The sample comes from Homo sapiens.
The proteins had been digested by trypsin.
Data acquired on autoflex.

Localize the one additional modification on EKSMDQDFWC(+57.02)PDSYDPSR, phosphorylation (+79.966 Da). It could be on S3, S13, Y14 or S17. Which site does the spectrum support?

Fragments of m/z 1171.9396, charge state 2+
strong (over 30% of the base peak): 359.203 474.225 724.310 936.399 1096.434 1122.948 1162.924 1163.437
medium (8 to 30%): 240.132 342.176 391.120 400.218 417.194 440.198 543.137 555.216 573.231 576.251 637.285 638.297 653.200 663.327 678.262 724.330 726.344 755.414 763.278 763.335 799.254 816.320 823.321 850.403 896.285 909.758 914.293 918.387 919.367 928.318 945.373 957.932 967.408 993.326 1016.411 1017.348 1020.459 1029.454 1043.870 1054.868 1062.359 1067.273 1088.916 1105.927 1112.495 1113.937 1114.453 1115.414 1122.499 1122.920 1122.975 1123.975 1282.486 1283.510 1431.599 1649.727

S3 carries the modification: EKS(+79.97)MDQDFWC(+57.02)PDSYDPSR. S3 fits y6 at 724.330, y8 at 936.399 and y9 at 1096.434; the alternative, S13, fails to. The ions y6 at 724.330, y8 at 936.399 and y9 at 1096.434 fit S3 and not Y14. ion(s): y3 at 359.203, y8 at 936.399 and y9 at 1096.434 | fits: S3 | does not fit: S17.

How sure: 99%
Fragment annotation: 359.203 [y3], 474.225 [y4], 637.285 [y5], 724.330 [y6], 936.399 [y8], 1096.434 [y9], 799.254 [b6], 914.293 [b7], 342.176 [y3-NH3], 918.387 [y8-H2O], 919.367 [y8-NH3], 240.132 [b2-H2O], 573.231 [b5-H3PO4], 653.200 [b5-H2O], 816.320 [b7-H3PO4], 896.285 [b7-H2O], 1122.948 [precursor-H3PO4(2+)], 1162.924 [precursor-H2O(2+)], 1163.437 [precursor-NH3(2+)]